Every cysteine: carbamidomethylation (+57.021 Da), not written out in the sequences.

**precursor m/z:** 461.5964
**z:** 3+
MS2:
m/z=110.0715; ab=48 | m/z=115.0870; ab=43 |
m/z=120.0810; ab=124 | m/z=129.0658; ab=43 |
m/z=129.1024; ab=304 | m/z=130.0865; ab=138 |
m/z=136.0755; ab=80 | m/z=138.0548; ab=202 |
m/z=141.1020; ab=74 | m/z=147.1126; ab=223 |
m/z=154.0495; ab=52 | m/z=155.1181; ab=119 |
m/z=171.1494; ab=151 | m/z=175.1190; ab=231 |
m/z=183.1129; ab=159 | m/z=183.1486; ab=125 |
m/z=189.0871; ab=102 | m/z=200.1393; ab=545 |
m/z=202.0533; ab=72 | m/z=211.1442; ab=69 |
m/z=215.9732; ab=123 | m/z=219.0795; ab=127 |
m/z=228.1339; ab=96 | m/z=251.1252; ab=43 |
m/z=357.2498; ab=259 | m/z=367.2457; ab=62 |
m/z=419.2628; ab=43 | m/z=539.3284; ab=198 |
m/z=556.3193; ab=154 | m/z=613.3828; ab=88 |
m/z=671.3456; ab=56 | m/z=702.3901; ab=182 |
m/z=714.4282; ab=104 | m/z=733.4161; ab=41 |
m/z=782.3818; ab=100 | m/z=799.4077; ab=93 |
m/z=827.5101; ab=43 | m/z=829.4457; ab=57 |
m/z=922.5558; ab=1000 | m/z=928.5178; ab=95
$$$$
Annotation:
- 129.1024: y1-H2O
- 130.0865: y1-NH3
- 147.1126: y1
- 200.1393: a2
- 228.1339: b2
- 357.2498: y3
- 829.4457: y7
- 928.5178: y8
Sequences that fit:
#1 NIQVVSNRDPLK 90%
Modified residues: none
Elemental formula: C59H103N19O19
Matched intensity: 29%
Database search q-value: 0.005
Species: Brachypodium distachyon
Residues whose order the peaks leave open: N1-I2, Q3-V4, S6-D9, P10-L11

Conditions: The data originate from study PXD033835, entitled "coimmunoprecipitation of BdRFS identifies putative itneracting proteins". This sample is of Brachypodium distachyon origin. Sample details: material: leaf; health: healthy; extract: co-immunoprecipitation eluate, in-gel trypsin digest. Peptides were generated by digestion with trypsin. These spectra were measured on Q Exactive HF. Charge deconvolution was applied to those fragments whose charge was readable.